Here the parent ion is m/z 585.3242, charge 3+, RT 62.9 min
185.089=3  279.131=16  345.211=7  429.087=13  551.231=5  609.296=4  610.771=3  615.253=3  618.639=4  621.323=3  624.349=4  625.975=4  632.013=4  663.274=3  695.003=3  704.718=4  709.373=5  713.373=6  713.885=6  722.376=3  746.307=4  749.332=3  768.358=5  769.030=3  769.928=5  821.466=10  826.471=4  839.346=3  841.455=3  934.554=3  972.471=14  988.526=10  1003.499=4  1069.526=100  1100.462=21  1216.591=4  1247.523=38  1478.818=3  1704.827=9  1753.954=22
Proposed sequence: LYDSLEVLPGLHVNGK
Confidence in the match: about even
Precursor neutral mass: 1752.951 Da
Fragment assignments: 821.466 y8, 934.554 y9 +L, 1753.954 parent

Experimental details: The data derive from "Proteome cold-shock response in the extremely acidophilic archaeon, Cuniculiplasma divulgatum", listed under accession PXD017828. Species sampled: Cuniculiplasma divulgatum. Sample conditions: strain: S5 (JCM 30642T); material: cells; medium: modified DSMZ medium 88. The sample was digested using trypsin.